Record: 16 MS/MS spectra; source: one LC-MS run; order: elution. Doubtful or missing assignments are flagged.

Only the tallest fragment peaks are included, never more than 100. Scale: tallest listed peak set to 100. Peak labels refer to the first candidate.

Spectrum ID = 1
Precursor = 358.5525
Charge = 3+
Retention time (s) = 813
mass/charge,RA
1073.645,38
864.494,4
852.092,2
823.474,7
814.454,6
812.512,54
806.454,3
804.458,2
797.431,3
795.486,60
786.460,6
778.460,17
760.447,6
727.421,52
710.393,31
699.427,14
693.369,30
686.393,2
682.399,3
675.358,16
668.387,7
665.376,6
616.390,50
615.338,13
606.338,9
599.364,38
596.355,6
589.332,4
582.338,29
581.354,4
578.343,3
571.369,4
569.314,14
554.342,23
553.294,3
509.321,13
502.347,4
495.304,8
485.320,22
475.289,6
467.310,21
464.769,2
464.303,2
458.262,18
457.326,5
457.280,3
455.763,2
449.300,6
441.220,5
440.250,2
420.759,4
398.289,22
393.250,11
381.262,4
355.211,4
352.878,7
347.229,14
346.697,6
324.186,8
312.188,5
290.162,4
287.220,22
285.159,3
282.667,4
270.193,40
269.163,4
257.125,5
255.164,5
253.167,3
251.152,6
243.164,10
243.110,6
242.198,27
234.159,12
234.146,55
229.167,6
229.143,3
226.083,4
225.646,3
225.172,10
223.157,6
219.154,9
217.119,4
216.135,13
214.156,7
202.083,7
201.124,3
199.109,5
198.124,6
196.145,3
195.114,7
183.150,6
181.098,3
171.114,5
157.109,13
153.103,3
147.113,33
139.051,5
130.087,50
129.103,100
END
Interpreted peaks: y1 +K at 147.113, y2 +S at 234.146, y3 +I at 347.229, y4 +Q at 475.289, y5 +N at 589.332, y7 +KS at 804.458, b2 +RI at 270.193, b3 +K at 398.289, b4 +S at 485.320, b4++ at 243.164, b5 +N at 599.364, b6 +Q at 727.421, b7++ +I at 420.759, y1-H2O at 129.103, y1-NH3 at 130.087, y2-H2O at 216.135, y2-NH3 at 217.119, y4-H2O at 457.280, y4-NH3 at 458.262, y4-H2O++ at 229.143, b2-NH3 at 253.167, b3-NH3 at 381.262, b4-H2O at 467.310, b4-H2O++ at 234.159, b5-H2O at 581.354, b5-NH3 at 582.338, b6-NH3 at 710.393, b6-H2O++ at 355.211, b7-NH3 at 823.474, b8-NH3++ at 455.763, a2 at 242.198, a4 at 457.326, a5 at 571.369, a6 at 699.427, precursor-NH3+++ at 352.878, precursor at 1073.645, int. IS at 201.124, int. SN at 202.083, int. NQ at 243.110
Match: RIKSNQISK (confident, 99%)
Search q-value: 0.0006

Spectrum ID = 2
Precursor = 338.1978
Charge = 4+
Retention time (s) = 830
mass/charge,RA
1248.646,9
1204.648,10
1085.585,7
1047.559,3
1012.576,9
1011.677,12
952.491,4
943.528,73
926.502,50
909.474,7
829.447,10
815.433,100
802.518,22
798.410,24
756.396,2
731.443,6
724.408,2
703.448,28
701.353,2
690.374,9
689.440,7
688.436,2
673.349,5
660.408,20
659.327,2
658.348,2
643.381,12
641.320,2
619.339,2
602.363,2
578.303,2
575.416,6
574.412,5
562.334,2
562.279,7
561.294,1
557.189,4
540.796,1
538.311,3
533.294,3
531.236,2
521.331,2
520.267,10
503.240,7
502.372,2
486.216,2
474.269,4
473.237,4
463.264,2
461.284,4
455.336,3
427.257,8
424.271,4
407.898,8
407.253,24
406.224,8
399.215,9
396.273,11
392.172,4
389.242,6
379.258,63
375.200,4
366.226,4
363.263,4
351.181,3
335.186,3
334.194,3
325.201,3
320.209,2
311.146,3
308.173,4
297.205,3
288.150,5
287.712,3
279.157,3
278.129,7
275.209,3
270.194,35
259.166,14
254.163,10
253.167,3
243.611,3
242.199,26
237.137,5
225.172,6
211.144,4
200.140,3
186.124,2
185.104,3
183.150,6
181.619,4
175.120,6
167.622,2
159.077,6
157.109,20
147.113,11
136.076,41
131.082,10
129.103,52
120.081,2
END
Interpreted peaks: y1 +K at 147.113, y3 +CR at 406.224, y4 +N at 520.267, y5 +V at 619.339, y6 +A at 690.374, y8 +PR at 943.528, y9++ +H at 540.796, b2 +RL at 270.194, b3 +H at 407.253, b5 +PR at 660.408, b6 +A at 731.443, b6++ at 366.226, b9 +VNC at 1047.559, y1-H2O at 129.103, y4-NH3 at 503.240, y6-NH3 at 673.349, y7-NH3 at 829.447, y8-NH3 at 926.502, b2-NH3 at 253.167, b3-H2O at 389.242, b5-NH3 at 643.381, a2 at 242.199, a3 at 379.258, a6 at 703.448, int. PRA at 325.201, int. PRAV at 424.271, int. PRAVN at 538.311, int. PRAVNC at 641.320
Match: RLHPRAVNCRK (confident, 99%)
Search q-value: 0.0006

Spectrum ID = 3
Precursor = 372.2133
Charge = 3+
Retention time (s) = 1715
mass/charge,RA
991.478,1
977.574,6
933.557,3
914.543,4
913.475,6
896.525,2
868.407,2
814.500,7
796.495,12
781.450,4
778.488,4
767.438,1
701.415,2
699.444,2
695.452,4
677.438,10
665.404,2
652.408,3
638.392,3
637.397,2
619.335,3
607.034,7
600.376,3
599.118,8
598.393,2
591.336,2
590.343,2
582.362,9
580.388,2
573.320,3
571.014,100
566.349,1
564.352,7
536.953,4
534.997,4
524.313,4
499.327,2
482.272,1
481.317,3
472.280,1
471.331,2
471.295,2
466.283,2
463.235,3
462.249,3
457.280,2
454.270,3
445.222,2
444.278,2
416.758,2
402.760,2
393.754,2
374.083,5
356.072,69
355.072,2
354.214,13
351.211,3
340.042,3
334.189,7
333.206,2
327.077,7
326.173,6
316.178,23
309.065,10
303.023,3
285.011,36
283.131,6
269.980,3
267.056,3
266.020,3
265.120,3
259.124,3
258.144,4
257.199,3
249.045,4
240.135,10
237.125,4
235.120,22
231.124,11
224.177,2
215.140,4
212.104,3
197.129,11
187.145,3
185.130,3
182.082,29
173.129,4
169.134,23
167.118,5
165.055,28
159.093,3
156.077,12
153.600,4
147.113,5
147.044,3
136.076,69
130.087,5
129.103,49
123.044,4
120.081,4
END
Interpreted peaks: y1 +Y at 182.082, y2 +T at 283.131, y4 +KL at 524.313, y5 +K at 652.408, y6 +E at 781.450, y8 +PV at 977.574, b2 +HP at 235.120, b3 +V at 334.189, b4 +E at 463.235, b5 +K at 591.336, b7++ +KL at 416.758, b8 +T at 933.557, y2-H2O at 265.120, b3-H2O at 316.178, b4-H2O at 445.222, b5-H2O at 573.320, b6-H2O at 701.415, b6-H2O++ at 351.211, b7-H2O at 814.500, int. PVE at 326.173, int. PVEK at 454.270, int. KKLT at 471.331, int. EKKL at 499.327, int. PVEKK at 582.362, int. PVEKKL at 695.452, imm. Y at 136.076
Match: HPVEKKLTY (confident, 99%)
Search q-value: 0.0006

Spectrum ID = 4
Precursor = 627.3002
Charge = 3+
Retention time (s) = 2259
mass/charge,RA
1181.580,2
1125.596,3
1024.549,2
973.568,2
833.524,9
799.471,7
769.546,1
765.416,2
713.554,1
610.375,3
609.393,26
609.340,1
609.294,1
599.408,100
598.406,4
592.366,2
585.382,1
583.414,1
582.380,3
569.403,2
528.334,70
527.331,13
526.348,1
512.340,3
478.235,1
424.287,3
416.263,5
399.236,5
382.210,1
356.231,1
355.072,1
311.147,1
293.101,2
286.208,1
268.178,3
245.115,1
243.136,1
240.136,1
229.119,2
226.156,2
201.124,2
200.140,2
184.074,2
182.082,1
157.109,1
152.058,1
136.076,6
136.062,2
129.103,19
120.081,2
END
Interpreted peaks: none made
Match: unidentified

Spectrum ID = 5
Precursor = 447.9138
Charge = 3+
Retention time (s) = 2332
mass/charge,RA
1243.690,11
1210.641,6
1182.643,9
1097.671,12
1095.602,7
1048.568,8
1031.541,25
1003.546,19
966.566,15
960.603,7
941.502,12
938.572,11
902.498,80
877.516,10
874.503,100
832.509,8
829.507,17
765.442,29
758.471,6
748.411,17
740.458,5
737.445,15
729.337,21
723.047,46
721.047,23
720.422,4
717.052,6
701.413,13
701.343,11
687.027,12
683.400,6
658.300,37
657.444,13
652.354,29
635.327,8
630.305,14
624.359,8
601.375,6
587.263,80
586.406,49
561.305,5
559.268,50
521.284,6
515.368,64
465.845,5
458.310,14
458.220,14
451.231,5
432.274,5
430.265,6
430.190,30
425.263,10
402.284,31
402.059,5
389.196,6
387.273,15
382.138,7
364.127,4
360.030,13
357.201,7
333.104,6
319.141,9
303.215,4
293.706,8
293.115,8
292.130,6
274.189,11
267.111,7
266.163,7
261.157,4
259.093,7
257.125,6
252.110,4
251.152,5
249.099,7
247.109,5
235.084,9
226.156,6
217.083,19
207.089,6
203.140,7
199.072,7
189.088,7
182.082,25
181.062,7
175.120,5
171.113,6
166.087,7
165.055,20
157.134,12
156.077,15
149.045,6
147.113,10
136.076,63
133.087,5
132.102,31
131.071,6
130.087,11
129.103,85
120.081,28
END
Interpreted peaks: y1 +L at 132.102, y2 +A at 203.140, y7 at 832.509, y8 +K at 960.603, y9 +H at 1097.671, b3 +DEH at 382.138, b7 at 941.502, b10 +PTA at 1210.641, b3-H2O at 364.127, b4-NH3++ at 247.109, b9-H2O++ at 561.305, a2 at 217.083, a10 at 1182.643, imm. F at 120.081
Match: DEHKFRKPTAL (fairly confident, 90%)
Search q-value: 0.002

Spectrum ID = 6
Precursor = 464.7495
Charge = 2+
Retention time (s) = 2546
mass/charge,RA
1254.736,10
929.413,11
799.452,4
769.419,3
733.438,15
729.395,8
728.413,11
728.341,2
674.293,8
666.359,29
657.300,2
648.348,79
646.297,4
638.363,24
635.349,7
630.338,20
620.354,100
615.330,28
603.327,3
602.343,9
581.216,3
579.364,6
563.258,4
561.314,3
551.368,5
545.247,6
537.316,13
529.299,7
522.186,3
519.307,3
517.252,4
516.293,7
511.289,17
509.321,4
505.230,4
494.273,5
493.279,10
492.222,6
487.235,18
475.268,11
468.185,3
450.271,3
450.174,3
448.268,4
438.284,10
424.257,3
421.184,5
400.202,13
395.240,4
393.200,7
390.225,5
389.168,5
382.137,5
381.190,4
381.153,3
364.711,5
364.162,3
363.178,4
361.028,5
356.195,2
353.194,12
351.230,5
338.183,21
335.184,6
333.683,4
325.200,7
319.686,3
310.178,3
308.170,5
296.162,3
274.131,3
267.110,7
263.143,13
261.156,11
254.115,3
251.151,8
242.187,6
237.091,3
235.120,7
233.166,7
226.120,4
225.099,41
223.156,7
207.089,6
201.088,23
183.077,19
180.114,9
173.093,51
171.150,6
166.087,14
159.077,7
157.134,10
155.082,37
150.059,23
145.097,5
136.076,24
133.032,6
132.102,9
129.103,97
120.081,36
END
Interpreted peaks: y1 +M at 150.059, y2 +I at 263.143, y3 +H at 400.202, y4 +S at 487.235, y5 +K at 615.330, y5++ at 308.170, y6 +L at 728.413, y6++ at 364.711, y7 +A at 799.452, b2 +EA at 201.088, b5 +LKS at 529.299, b6 +H at 666.359, b6++ at 333.683, b7++ +I at 390.225, y6-NH3++ at 356.195, b2-H2O at 183.077, b3-H2O at 296.162, b4-H2O at 424.257, b5-H2O at 511.289, b6-H2O at 648.348, a2 at 173.093, a6 at 638.363, int. KSH-H2O at 335.184, int. SHI at 338.183, int. KSH at 353.194
Match: EALKSHIM (confident, 99%)
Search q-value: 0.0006

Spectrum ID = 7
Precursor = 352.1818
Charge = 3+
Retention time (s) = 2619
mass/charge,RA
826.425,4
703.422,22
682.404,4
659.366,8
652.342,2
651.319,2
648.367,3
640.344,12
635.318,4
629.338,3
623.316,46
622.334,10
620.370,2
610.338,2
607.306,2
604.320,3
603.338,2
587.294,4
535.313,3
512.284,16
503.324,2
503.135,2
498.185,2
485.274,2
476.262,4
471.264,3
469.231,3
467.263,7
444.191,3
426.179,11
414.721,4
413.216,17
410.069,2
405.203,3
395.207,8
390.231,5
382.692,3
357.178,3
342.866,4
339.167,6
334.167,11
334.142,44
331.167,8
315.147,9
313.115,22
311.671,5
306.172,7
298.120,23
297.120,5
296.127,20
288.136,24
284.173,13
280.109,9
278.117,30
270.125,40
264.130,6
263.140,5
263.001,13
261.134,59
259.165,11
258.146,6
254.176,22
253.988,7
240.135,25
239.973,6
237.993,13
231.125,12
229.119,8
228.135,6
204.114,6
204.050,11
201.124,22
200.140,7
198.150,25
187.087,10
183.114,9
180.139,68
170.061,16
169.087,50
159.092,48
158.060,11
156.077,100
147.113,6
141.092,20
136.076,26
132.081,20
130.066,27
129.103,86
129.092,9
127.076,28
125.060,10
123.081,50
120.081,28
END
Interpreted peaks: y1 +H at 156.077, y2 +K at 284.173, y3 +E at 413.216, y4 +V at 512.284, y5 +Q at 640.344, y6 +W at 826.425, b2 +VE at 229.119, y3-H2O at 395.207, y5-H2O at 622.334, y5-NH3 at 623.316, y5-H2O++ at 311.671, y6-NH3++ at 405.203, y7-H2O++ at 469.231, a2 at 201.124, int. QVE-H2O at 339.167, int. QVE at 357.178, int. EWQ-H2O at 426.179, int. EWQ at 444.191, int. QVEK at 485.274, imm. W at 159.092
Match: VEWQVEKH (confident, 99%)
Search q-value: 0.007

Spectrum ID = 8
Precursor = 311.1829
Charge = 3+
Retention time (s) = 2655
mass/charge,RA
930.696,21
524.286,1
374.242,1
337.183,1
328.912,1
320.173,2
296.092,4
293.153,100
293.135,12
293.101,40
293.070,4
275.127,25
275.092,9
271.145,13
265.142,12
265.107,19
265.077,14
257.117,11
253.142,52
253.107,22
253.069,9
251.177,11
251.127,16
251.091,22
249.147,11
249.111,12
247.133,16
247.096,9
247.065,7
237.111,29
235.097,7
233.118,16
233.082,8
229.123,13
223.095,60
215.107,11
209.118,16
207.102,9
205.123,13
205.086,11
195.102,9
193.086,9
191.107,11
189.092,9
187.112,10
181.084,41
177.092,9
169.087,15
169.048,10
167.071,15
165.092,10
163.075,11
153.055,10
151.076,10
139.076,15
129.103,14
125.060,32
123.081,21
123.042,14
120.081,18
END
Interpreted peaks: none made
Match: unidentified

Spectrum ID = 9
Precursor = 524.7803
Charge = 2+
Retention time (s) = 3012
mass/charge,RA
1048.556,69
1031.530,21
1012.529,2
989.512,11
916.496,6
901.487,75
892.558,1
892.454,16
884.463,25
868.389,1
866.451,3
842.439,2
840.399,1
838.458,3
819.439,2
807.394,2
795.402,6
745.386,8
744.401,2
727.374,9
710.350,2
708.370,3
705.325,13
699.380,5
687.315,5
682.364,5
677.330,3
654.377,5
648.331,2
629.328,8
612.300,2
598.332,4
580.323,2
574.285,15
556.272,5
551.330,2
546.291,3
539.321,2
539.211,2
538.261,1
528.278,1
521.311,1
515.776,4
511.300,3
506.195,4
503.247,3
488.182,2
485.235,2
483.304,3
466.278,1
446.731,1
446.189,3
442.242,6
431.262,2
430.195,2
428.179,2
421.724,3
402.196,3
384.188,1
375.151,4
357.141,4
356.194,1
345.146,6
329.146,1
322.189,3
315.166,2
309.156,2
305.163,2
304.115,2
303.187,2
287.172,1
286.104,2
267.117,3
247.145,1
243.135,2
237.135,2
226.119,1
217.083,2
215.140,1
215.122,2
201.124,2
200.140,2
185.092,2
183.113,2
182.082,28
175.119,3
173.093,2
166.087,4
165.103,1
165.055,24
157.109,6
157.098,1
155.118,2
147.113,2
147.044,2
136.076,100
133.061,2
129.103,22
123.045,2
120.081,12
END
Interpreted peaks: y1 +F at 166.087, y2 +R at 322.189, y4 +SE at 538.261, y6 +GI at 708.370, y7 +S at 795.402, y8 +P at 892.454, y8++ at 446.731, b5 at 511.300, b6 +S at 598.332, b7 +E at 727.374, b8++ +R at 442.242, y2-NH3 at 305.163, b2-NH3 at 237.135, b6-H2O at 580.323, b7-NH3 at 710.350, b8-NH3 at 866.451, a5 at 483.304, a7 at 699.380, precursor-H2O++ at 515.776, precursor at 1048.556, imm. F at 120.081
Match: RPSGISERF (fairly confident, 90%)
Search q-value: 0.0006
Probable second peptide in the scan: KASDTAMYY (2+), giving y1 at 182.082, b2 at 200.140, b3 at 287.172, y2 at 345.146, b4 at 402.196, b5 at 503.247, b6 at 574.285, b7 at 705.325, b8 at 868.389

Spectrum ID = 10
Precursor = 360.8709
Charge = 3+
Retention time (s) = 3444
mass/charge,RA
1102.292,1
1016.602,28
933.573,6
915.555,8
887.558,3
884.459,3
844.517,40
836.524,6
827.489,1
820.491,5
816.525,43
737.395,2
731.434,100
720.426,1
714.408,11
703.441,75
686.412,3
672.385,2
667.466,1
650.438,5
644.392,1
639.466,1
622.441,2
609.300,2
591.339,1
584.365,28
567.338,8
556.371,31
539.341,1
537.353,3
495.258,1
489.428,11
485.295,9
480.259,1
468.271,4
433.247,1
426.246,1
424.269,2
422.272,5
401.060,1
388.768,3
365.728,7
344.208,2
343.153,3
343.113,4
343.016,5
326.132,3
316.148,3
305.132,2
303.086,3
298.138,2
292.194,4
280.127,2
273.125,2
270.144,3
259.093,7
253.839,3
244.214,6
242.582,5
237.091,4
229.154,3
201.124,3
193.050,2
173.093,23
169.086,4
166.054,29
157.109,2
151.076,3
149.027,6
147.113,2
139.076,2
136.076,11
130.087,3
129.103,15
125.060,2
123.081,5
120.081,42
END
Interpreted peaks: y1 +M[Oxidation] at 166.054, y2 +A at 237.091, b2++ +RR at 157.109, b4 +AT at 485.295, b5 +V at 584.365, b6 +F at 731.434, b7 +L at 844.517, b8 +A at 915.555, y2-CH4SO at 173.093, y4-CH4SO at 433.247, b4-NH3 at 468.271, b5-NH3 at 567.338, b6-NH3 at 714.408, b7-NH3 at 827.489, a5 at 556.371, a6 at 703.441, a7 at 816.525, a8 at 887.558, int. TV at 201.124, imm. F at 120.081
Match: RRATVFLAM[Oxidation] (confident, 99%)
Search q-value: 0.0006

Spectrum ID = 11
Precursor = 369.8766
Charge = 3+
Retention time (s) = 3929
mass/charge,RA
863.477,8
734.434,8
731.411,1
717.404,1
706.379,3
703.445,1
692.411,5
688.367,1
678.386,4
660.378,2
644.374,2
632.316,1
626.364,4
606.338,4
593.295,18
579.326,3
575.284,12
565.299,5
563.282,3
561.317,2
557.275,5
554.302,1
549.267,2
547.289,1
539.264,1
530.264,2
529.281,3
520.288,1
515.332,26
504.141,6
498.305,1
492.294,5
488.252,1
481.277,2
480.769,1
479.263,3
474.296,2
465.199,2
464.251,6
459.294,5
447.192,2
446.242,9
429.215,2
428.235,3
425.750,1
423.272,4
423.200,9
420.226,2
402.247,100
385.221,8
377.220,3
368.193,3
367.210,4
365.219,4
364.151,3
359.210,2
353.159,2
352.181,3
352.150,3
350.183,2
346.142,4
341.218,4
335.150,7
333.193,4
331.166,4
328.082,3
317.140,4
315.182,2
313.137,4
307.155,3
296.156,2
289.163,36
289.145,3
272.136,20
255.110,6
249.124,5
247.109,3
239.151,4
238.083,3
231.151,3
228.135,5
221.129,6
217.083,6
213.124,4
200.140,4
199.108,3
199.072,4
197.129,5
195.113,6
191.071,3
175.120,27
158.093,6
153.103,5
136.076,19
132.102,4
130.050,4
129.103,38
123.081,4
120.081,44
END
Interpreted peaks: y1 +R at 175.120, y2 +N at 289.163, y3 +L at 402.247, y4 +I at 515.332, y5 +E at 644.374, y6 +S at 731.411, b3 +KTF at 377.220, b4 +S at 464.251, b5 +E at 593.295, b6 +I at 706.379, y1-NH3 at 158.093, y2-NH3 at 272.136, y3-NH3 at 385.221, y4-NH3 at 498.305, y5-H2O at 626.364, b2-NH3 at 213.124, b3-H2O at 359.210, b4-H2O at 446.242, b5-H2O at 575.284, b6-H2O at 688.367, a5 at 565.299, a6 at 678.386, int. SE-H2O at 199.072, int. LN-CO at 200.140, int. SE at 217.083, int. TF-CO at 221.129, int. LN at 228.135, int. TF at 249.124, int. ILN at 341.218, int. FSE-H2O at 346.142, int. FSE at 364.151, int. TFSE at 465.199, imm. F at 120.081
Match: KTFSEILNR (confident, 99%)
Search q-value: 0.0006

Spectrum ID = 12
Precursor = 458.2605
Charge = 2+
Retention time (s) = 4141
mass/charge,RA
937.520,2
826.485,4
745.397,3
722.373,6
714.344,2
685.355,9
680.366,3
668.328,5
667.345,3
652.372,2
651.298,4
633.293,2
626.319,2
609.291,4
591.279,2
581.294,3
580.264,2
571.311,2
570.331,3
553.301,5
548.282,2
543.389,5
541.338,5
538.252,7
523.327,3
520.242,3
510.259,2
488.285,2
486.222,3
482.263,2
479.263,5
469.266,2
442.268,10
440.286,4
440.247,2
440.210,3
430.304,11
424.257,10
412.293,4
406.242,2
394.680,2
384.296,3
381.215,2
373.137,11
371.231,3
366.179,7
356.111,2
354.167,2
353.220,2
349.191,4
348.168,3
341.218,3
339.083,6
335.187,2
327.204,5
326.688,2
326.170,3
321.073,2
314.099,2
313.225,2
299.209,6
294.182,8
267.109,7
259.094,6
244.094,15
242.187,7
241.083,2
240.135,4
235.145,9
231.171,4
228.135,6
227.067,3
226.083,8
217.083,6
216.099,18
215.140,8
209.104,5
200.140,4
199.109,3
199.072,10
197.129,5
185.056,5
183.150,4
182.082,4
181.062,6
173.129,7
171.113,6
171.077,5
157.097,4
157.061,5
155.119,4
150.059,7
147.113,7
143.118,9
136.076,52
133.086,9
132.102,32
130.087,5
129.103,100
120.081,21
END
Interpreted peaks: y1 +L at 132.102, y2 +V at 231.171, y4 +KA at 430.304, y5 +I at 543.389, b2 +NE at 244.094, b3 +E at 373.137, b4 +I at 486.222, b6 +KA at 685.355, y4-H2O at 412.293, b2-H2O at 226.083, b2-NH3 at 227.067, b3-NH3 at 356.111, b6-H2O at 667.345, b6-NH3 at 668.328, a2 at 216.099
Match: NEEIKAVL (fairly confident, 90%)
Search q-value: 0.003

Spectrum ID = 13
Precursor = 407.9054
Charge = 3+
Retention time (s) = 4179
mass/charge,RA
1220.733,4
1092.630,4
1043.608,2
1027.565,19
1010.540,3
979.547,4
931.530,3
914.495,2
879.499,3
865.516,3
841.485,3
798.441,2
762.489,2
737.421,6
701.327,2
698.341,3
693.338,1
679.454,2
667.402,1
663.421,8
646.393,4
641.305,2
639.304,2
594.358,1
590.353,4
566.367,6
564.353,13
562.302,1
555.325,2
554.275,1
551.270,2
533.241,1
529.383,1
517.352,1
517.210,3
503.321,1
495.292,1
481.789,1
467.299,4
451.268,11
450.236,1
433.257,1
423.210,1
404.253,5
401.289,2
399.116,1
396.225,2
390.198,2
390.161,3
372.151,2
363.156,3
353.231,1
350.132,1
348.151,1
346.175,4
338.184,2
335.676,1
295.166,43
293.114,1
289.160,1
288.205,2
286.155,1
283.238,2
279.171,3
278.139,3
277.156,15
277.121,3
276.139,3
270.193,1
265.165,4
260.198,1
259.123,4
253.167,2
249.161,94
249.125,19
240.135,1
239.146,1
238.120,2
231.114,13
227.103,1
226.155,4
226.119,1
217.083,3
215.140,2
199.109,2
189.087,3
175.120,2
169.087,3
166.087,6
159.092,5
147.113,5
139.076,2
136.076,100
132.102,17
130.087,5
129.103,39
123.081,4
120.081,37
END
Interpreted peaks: y1 +K at 147.113, y2 +L at 260.198, y4 +SG at 404.253, y5 +V at 503.321, y6 +S at 590.353, y7 +F at 737.421, y8 +K at 865.516, y9++ +P at 481.789, y1-H2O at 129.103, y1-NH3 at 130.087, imm. F at 120.081
Match: KMPKFSVSGLK (fairly confident, 90%)
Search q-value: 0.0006

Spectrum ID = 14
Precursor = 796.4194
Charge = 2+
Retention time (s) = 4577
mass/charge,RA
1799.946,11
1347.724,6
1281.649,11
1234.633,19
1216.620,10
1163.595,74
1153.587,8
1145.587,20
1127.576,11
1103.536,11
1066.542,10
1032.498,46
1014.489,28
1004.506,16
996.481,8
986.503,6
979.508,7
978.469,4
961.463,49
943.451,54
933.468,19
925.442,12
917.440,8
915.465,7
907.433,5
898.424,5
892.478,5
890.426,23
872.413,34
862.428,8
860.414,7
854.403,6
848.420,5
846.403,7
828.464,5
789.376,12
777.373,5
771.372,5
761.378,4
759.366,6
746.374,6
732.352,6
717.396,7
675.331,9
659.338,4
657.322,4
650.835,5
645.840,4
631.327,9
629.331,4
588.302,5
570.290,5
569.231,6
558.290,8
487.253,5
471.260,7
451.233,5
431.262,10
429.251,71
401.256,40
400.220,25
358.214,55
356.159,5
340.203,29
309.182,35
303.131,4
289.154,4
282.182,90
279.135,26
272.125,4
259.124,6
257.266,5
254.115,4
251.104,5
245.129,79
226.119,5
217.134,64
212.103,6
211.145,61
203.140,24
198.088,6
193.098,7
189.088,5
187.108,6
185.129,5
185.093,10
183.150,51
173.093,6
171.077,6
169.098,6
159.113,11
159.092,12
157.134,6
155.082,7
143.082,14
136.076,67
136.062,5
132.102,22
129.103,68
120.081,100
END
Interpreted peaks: y1 +L at 132.102, y2 +A at 203.140, y10 at 892.478, y11 +S at 979.508, y12 +S at 1066.542, y13 +P at 1163.595, y14 +A at 1234.633, y15 +L at 1347.724, b2 +FP at 245.129, b3 +L at 358.214, b4 +A at 429.251, b8 at 828.464, y2-H2O at 185.129, y6-H2O at 471.260, y7-H2O at 558.290, y8-H2O at 659.338, y9-H2O at 746.374, y13-H2O at 1145.587, y14-H2O at 1216.620, b3-H2O at 340.203, b14-H2O++ at 650.835, a2 at 217.134, a4 at 401.256, int. PSS-H2O at 254.115, int. PSS at 272.125, int. PLA at 282.182, int. TSGG at 303.131, int. PSSK at 400.220, int. PSSKS at 487.253, int. PSSKST at 588.302, imm. F at 120.081
Match: FPLAPSSKSTSGGTAAL (confident, 99%)
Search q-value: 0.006

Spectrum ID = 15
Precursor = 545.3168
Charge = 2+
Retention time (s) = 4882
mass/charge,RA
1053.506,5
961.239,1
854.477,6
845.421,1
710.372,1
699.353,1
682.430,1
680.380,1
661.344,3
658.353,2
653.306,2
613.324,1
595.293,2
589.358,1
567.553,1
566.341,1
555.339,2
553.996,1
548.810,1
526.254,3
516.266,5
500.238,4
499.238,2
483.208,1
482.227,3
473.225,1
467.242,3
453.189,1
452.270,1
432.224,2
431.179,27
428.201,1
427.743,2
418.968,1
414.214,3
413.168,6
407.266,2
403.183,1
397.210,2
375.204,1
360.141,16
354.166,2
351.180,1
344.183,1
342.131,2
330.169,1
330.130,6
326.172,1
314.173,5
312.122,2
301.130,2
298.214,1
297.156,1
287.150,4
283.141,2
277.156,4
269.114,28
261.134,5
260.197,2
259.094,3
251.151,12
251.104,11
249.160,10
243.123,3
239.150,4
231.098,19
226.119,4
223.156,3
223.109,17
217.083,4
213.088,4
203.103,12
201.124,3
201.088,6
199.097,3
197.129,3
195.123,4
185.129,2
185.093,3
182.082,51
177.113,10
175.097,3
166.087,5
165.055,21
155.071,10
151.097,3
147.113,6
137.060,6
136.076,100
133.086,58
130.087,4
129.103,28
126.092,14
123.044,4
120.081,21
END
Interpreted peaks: none made
Match: no confident match

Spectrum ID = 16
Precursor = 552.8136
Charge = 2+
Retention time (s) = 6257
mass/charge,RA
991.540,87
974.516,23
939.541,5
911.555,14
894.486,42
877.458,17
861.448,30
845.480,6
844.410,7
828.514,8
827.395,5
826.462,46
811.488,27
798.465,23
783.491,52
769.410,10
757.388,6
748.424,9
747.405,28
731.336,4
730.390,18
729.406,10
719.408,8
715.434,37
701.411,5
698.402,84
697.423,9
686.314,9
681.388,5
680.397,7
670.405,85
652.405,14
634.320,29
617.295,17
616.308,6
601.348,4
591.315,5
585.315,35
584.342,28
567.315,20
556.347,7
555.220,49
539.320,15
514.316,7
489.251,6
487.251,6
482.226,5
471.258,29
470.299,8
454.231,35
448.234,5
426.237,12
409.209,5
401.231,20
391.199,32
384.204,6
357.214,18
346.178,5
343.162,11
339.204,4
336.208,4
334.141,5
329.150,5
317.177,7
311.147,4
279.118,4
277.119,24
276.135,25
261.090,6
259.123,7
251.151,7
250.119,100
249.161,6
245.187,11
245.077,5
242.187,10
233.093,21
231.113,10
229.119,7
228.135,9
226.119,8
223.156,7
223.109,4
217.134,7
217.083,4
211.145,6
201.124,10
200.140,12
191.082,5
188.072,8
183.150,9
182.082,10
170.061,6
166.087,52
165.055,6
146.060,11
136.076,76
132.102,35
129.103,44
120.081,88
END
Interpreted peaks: y1 +F at 166.087, y5 at 591.315, y7 +FR at 894.486, y8 +P at 991.540, b2 +IP at 211.145, b4 +FR at 514.316, b6 +PS at 698.402, b7 +I at 811.488, b8 +Q at 939.541, y2-H2O at 276.135, y2-NH3 at 277.119, y6-H2O at 729.406, y6-NH3 at 730.390, y7-NH3 at 877.458, y8-NH3 at 974.516, b6-H2O at 680.397, a2 at 183.150, a6 at 670.405, a7 at 783.491, a8 at 911.555, int. PFR at 401.231, int. PSIQ at 426.237, int. PFRPS at 585.315, imm. F at 120.081
Match: IPFRPSIQF (confident, 99%)
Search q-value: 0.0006

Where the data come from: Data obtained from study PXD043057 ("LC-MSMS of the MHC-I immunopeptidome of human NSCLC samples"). Biological source: Homo sapiens. Digestion protocol: none (no protease). Spectra from orbitrap.